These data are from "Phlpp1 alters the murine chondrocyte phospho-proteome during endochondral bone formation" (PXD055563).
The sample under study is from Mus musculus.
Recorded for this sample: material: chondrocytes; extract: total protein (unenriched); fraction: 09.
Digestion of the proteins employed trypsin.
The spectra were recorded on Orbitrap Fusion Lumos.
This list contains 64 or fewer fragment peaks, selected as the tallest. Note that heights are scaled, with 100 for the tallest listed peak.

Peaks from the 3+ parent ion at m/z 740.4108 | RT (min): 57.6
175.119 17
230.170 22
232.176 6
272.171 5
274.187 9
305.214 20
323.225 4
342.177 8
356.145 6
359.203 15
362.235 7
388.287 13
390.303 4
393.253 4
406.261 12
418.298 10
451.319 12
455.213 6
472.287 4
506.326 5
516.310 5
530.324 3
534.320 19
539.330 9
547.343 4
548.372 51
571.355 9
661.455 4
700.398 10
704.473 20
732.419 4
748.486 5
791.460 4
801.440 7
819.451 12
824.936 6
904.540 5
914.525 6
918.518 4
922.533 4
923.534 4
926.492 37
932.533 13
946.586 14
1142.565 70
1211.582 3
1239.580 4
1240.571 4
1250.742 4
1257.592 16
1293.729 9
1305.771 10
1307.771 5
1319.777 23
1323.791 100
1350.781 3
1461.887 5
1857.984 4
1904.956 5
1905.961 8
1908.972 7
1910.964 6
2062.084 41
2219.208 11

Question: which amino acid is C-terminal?
Arginine, i.e. R.

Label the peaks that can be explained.
175.119 y1
305.214 intact tag
342.177 y3-NH3
356.145 int EPE
359.203 y3
362.235 b1
455.213 int PEEV
472.287 y4
530.324 b3
539.330 b5++
571.355 y5
700.398 y6
824.936 b10++
926.492 y8
1142.565 y10
1239.580 y11-H2O
1240.571 y11-NH3
1257.592 y11
1293.729 b7
1857.984 y14
2219.208 prec

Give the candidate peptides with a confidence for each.
[+304.2071]-GPAK[+304.2071]N[+0.9840]SEPEEVIPSR, probability 99%

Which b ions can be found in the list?
b1, b3, b5, b7 and b10.